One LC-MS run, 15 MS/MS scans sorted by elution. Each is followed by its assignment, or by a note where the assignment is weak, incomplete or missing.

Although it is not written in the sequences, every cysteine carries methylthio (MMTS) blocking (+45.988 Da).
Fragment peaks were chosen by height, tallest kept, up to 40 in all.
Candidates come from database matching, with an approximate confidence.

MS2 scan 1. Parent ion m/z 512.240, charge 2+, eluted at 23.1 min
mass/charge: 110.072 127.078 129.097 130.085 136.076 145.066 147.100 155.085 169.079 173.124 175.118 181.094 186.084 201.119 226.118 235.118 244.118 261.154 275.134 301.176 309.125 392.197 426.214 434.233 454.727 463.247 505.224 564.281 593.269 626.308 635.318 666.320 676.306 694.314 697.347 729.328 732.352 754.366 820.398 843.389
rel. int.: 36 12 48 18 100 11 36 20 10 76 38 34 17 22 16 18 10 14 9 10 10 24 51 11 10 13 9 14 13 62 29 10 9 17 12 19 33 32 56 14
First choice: DGPGAPHMGGK [99%]
Bond coverage: 7 of 10 | Order not shown by the fragments: P6-H7, G9-K11
Fragment matches: 626.308: y6; 426.214: y9++; 110.072: imm H; 754.366: y8; 392.197: y4; 130.085: y1-NH3; 226.118: internal PGA; 261.154: y3; 697.347: y7; 454.727: y10++

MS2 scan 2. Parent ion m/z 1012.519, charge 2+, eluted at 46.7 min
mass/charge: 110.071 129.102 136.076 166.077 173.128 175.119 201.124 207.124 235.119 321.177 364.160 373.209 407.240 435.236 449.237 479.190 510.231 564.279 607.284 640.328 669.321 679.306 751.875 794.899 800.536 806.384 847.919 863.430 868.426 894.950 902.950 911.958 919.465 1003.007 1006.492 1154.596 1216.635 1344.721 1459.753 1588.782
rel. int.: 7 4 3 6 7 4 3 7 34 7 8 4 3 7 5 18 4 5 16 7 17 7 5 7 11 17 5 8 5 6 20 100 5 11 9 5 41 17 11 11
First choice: SLPHEDKPLSLHGYQSSK picked at isotope +1 [99%]
Bond coverage: 12 of 17 | Order not shown by the fragments: S1-L2, P8-L9, G13-Y14, S16-K18
Fragment matches: 911.958: y16++; 1216.635: y11; 235.119: internal PH; 902.950: y16-H2O++; 479.190: internal PHED; 806.384: y7; 669.321: y6; 1344.721: y12; 607.284: internal PHEDK; 1003.007: precursor-H2O++; 1459.753: y13; 1588.782: y14; 1006.492: y9; 863.430: y15++; 364.160: internal PHE; 173.128: a2; 207.124: internal PH-CO; 110.071: imm H; 435.236: b4; 794.899: y14++; 679.306: b6; 321.177: y3; 919.465: y8; 564.279: b5; 449.237: y4; 129.102: y1-H2O; 510.231: internal HEDK; 407.240: a4; 136.076: imm Y; 201.124: b2

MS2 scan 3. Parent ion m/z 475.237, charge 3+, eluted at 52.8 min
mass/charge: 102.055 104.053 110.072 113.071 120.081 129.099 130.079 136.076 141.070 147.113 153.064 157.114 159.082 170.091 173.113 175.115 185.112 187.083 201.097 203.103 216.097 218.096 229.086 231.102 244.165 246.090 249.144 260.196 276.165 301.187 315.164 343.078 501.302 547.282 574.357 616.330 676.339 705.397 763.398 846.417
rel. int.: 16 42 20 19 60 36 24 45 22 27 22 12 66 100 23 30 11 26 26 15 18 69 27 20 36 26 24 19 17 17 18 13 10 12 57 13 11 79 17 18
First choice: EHNVPGLEGVDTR picked at isotope +1 [40%]
Fragment matches: 110.072: imm H; 846.417: y8; 276.165: y2; 102.055: a1; 547.282: y5; 676.339: y6

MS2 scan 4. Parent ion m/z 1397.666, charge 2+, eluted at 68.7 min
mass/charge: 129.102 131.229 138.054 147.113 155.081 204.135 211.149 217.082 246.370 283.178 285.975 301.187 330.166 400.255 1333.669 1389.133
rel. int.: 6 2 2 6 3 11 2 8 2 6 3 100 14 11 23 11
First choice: SELLNEETSEAEQPHAQEASNVVPGK picked at isotope +1 [90%]
Bond coverage: 6 of 25 | Order not shown by the fragments: S1-E2, L4-V22
Fragment matches: 301.187: y3; 330.166: b3; 400.255: y4; 204.135: y2; 217.082: b2; 147.113: y1; 129.102: y1-H2O; 283.178: y3-H2O; 155.081: internal PG

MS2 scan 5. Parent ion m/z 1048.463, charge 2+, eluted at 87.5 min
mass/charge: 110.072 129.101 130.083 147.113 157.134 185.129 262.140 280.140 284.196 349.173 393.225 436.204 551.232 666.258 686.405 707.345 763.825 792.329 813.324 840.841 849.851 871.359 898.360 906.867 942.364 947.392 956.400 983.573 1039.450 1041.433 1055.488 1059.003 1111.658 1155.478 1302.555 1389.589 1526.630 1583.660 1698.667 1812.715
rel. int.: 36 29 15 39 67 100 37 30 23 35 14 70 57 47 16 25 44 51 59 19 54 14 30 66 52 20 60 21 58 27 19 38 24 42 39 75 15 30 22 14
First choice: AIVNN[Deamidated]GHSFNVEFDDSSDK [98%]
Bond coverage: 17 of 18 | Order not shown by the fragments: A1-I2
Fragment matches: 185.129: b2; 1389.589: y12; 436.204: y4; 157.134: a2; 906.867: y16++; 956.400: y17++; 813.324: y7; 1039.450: precursor-H2O++; 551.232: y5; 849.851: y15++; 942.364: y8; 792.329: y14++; 666.258: y6; 763.825: y13++; 1155.478: y10; 1302.555: y11; 147.113: y1; 262.140: y2; 110.072: imm H; 349.173: y3; 1583.660: y14; 898.360: y16-NH3++; 129.101: y1-H2O; 1041.433: y9; 707.345: b7; 284.196: b3; 1698.667: y15; 947.392: y17-H2O++; 840.841: y15-H2O++; 1055.488: b10; 1526.630: y13; 1812.715: y16

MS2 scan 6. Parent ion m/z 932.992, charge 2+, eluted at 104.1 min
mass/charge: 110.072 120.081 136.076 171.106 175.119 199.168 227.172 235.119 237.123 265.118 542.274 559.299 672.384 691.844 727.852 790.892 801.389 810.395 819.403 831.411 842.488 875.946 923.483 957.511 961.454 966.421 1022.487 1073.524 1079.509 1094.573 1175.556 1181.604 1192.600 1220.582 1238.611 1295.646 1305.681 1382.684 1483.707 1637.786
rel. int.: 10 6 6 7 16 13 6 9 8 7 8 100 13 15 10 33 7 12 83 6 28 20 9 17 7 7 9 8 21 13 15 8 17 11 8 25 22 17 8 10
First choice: LLGPTSGGSHDGLIPWTR picked at isotope +1 [99%]
Bond coverage: 15 of 17 | Order not shown by the fragments: P15-T17
Fragment matches: 559.299: y4; 819.403: y16++; 790.892: y15++; 842.488: y7; 1295.646: y12; 1305.681: b14; 1079.509: b12; 875.946: y17++; 957.511: y8; 1192.600: b13; 1382.684: y13; 175.119: y1; 691.844: y13++; 1094.573: y9; 672.384: y5; 810.395: y16-H2O++; 110.072: imm H; 1637.786: y16; 1022.487: b11; 923.483: precursor-H2O++; 1181.604: y10; 1483.707: y14; 1238.611: y11; 542.274: y4-NH3; 227.172: b2

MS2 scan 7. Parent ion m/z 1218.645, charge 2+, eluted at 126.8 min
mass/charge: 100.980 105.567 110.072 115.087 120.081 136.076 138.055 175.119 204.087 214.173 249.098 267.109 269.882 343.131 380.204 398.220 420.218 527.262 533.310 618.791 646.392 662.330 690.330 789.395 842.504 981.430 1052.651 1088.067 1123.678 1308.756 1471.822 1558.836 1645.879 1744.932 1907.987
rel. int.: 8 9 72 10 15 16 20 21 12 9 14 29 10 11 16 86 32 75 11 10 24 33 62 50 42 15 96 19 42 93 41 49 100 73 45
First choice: FLHEYVSSYGQAPLPVLLGSTR picked at isotope +2 [99%]
Bond coverage: 14 of 21 | Order not shown by the fragments: F1-H3, G10-Q11, P13-L14, P15-V16, G19-T21
Fragment matches: 1645.879: y16; 1052.651: y10; 1308.756: y13; 398.220: b3; 527.262: b4; 1744.932: y17; 110.072: imm H; 690.330: b5; 789.395: b6; 1558.836: y15; 1907.987: y18; 1123.678: y11; 842.504: y8; 1471.822: y14; 662.330: a5; 420.218: y4; 267.109: internal HE; 646.392: y6; 175.119: y1; 380.204: b3-H2O; 136.076: imm Y; 120.081: imm F; 249.098: internal HE-H2O; 533.310: y5

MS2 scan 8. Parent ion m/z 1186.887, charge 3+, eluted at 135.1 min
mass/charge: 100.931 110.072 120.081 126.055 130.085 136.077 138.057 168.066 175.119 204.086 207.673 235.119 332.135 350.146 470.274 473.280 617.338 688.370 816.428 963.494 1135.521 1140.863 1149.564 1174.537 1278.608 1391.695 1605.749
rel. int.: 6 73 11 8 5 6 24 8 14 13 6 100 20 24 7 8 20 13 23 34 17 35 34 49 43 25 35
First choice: HPN[Deamidated]GSQETIMLNHTFNESQIEWFQAGSALNR picked at isotope +1 [80%]
Fragment matches: 235.119: b2; 110.072: imm H; 1278.608: y11; 1140.863: y30+++; 963.494: y9; 1149.564: y10; 1391.695: y12; 350.146: b3; 816.428: y8; 617.338: y6; 332.135: b3-H2O; 175.119: y1; 688.370: y7; 204.086: b4++; 120.081: imm F; 473.280: y4

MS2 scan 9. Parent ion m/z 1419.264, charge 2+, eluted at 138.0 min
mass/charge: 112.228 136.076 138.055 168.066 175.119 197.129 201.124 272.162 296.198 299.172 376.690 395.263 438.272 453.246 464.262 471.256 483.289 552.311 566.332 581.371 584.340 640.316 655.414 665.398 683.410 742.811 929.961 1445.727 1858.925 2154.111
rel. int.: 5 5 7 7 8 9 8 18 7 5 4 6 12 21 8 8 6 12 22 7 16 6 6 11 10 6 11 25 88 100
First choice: SIAIAAGVPVVPGTSAPVATLGEAQDFAAR picked at isotope +1 [90%]
Bond coverage: 8 of 29 | Order not shown by the fragments: S1-I2, I4-G7, P9-V11, P12-A16, P17-D26, F27-A29
Fragment matches: 2154.111: y22; 1858.925: y19; 1445.727: y14; 566.332: b7-H2O; 272.162: b3; 584.340: b7; 438.272: b5-H2O; 929.961: y19++; 665.398: b8-H2O; 683.410: b8; 197.129: internal VP; 464.262: y4; 201.124: b2; 175.119: y1; 296.198: internal VPV; 395.263: internal VPVV; 655.414: a8; 299.172: internal AAGV

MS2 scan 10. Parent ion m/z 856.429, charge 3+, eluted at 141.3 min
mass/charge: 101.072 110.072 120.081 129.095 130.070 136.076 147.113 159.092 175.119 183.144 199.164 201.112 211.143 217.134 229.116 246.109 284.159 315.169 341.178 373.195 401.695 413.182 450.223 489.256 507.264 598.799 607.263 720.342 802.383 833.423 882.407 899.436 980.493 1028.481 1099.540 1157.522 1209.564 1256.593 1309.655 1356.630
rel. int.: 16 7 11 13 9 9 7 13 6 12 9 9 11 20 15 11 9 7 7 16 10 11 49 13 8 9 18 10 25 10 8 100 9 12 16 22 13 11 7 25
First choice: MLQWKPWEPLVEEPPTDQWR picked at isotope +2 [99%]
Bond coverage: 10 of 19 | Order not shown by the fragments: M1-Q3, W4-E8, P15-D17, Q18-W19
Fragment matches: 899.436: y7; 450.223: y7++; 802.383: y6; 1157.522: y9; 1099.540: b8; 101.072: imm Q; 373.195: b3; 159.092: imm W; 489.256: y3; 1028.481: y8; 211.143: internal PL; 1256.593: y10; 413.182: internal PWE; 401.695: y6++; 598.799: b9++; 882.407: y7-NH3; 175.119: y1

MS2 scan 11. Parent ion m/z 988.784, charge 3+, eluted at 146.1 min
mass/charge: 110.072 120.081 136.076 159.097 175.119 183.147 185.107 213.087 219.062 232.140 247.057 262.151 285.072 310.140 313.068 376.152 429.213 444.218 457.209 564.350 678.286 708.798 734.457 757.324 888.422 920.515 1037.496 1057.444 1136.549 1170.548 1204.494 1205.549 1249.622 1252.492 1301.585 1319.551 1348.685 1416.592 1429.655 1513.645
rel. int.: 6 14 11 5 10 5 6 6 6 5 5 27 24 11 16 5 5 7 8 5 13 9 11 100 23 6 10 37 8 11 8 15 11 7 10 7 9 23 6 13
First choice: HADEPQPLPYDGVDGAMCTADGIYLLR picked at isotope +1 [90%]
Bond coverage: 9 of 26 | Order not shown by the fragments: H1-Q6, P7-L8, P9-D14, G15-A16, C18-T19, A20-D21, G22-I23, Y24-L26
Fragment matches: 757.324: b7-H2O; 888.422: b8; 678.286: b6; 1170.548: y10; 136.076: imm Y; 734.457: y6; 175.119: y1; 1301.585: y11; 1429.655: y13; 110.072: imm H; 920.515: y8; 564.350: y4; 376.152: internal PYD

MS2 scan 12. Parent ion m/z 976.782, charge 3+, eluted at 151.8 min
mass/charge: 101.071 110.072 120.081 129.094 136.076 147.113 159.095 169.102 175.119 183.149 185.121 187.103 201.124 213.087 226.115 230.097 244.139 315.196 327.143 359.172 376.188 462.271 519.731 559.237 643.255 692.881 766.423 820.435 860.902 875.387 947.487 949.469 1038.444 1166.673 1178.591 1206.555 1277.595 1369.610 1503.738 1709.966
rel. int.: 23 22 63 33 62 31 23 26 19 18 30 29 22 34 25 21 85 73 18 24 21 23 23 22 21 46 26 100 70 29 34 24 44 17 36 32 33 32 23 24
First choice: ENFADAQVSVVDCPDLTQEPFNFPAK picked at isotope +1 [90%]
Bond coverage: 7 of 25 | Order not shown by the fragments: E1-V8, S9-C13, P14-L16, T17-Q18, P20-N22, F23-A25
Fragment matches: 820.435: y7; 120.081: imm F; 1178.591: y10; 147.113: y1; 875.387: b8; 949.469: y8; 359.172: internal PFN; 462.271: y4; 1503.738: y13; 101.071: imm Q; 201.124: y2-NH3

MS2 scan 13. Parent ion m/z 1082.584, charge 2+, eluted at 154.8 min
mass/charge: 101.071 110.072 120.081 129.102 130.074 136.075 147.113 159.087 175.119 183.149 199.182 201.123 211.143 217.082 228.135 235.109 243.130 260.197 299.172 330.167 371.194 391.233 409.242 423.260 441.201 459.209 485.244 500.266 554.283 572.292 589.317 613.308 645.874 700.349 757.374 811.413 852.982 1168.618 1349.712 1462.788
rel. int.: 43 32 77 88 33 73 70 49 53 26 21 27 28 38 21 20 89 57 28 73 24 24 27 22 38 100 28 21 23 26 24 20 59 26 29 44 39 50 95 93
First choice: TDLELQIENLKEELAYLK picked at isotope +2 [98%]
Bond coverage: 8 of 17 | Order not shown by the fragments: T1-D2, I7-A15
Fragment matches: 459.209: b4; 129.102: y1-H2O; 330.167: b3; 136.075: imm Y; 147.113: y1; 260.197: y2; 101.071: imm Q; 441.201: b4-H2O; 217.082: b2; 700.349: b6; 572.292: b5; 371.194: internal ELQ; 554.283: b5-H2O; 423.260: y3; 228.135: internal NL; 235.109: internal AY

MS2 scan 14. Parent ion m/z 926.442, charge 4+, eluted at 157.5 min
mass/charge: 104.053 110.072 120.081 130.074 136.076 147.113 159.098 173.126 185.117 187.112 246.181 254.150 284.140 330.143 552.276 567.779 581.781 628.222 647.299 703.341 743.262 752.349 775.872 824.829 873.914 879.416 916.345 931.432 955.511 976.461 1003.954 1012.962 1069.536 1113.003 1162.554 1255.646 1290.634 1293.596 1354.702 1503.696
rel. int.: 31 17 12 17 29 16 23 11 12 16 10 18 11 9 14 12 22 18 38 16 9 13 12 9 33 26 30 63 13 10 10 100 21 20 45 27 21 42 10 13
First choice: SVDLHPTEPWMLASLYN[Deamidated]GSVCVWNHETQTLVK picked at isotope +1 [90%]
Bond coverage: 15 of 31 | Order not shown by the fragments: S1-H5, P6-E8, L12-A13, S14-L15, G18-V20, W23-N24, H25-L30
Fragment matches: 1012.962: y17++; 931.432: y16++; 1162.554: b10; 1293.596: b11; 647.299: b11++; 873.914: y15++; 104.053: imm M; 136.076: imm Y; 1255.646: y10; 879.416: b8; 581.781: b10++; 1113.003: y19++; 110.072: imm H; 147.113: y1; 552.276: b5; 955.511: y8; 1503.696: y12; 752.349: y12++; 284.140: internal PW; 1003.954: y17-H2O++; 976.461: b9; 1354.702: y11; 246.181: y2

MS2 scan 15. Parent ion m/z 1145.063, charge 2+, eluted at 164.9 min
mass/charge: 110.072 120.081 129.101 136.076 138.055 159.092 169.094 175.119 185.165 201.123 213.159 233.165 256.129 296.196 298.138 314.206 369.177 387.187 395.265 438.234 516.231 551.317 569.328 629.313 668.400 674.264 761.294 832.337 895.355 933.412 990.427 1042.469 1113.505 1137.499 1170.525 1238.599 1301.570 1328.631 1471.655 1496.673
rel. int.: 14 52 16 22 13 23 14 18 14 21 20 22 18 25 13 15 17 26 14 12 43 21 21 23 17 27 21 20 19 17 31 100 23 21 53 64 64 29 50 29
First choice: IVTVSSVMGIMGAPLASGYCASK picked at isotope +1 [90%]
Bond coverage: 9 of 22 | Order not shown by the fragments: I1-V2, V4-I10, P14-L15, G18-K23
Fragment matches: 1042.469: y10; 1301.570: y13; 1170.525: y12; 674.264: y6; 296.196: b3-H2O; 1113.505: y11; 136.076: imm Y; 761.294: y7; 201.123: internal VT; 569.328: b6-H2O; 832.337: y8; 213.159: b2; 668.400: b7-H2O; 129.101: y1-H2O; 314.206: b3; 395.265: b4-H2O; 185.165: a2

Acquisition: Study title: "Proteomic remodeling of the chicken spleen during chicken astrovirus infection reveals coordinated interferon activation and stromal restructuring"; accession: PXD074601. Taxonomy: Gallus gallus. Recorded for this sample: strain: specific-pathogen-free White Leghorn; material: spleen; time: 4 days post-infection. Enzymatic digestion was performed using trypsin. Acquisition was done on Q Exactive.